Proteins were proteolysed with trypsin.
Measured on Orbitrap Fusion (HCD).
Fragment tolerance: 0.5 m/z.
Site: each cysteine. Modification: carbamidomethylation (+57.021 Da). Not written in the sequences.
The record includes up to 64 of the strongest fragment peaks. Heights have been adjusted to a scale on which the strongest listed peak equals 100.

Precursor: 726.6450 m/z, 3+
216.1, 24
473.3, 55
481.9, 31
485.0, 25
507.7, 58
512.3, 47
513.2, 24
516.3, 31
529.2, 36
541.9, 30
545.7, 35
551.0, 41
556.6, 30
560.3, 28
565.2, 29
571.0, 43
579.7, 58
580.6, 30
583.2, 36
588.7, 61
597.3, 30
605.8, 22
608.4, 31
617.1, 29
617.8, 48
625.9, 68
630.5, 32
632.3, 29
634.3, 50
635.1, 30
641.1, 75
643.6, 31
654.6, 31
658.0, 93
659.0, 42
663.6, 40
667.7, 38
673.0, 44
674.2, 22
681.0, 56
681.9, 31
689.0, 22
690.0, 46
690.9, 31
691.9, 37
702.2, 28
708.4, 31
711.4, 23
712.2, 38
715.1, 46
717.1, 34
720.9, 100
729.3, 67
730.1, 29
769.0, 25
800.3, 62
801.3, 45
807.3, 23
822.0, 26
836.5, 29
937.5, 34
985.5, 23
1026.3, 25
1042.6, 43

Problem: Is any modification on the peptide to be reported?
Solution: No, none.

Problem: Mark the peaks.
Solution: 571.0 -> y5, 658.0 -> y6, 729.3 -> y7, 800.3 -> y8, 985.5 -> y10, 1042.6 -> y11, 565.2 -> y12^2+, 216.1 -> b2, 481.9 -> b9^2+, 597.3 -> b12^2+, 625.9 -> b13^2+, 690.0 -> b14^2+, 507.7 -> b16^3+, 711.4 -> y7-H2O, 702.2 -> b7-NH3, 617.1 -> b13-H2O^2+ or b13-NH3^2+, 720.9 -> precursor-H2O^3+, 659.0 -> y6 13C, 730.1 -> y7 13C

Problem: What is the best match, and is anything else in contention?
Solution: QSGTHHAENSSGGQAASSHEQA
Confidence: 99%

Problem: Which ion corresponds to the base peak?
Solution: m/z 720.9 = precursor-H2O^3+; the whole peptide after loss of water.

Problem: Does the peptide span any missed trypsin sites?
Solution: It has none.

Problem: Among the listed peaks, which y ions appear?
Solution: y5, y6, y7, y8, y10, y11 and y12.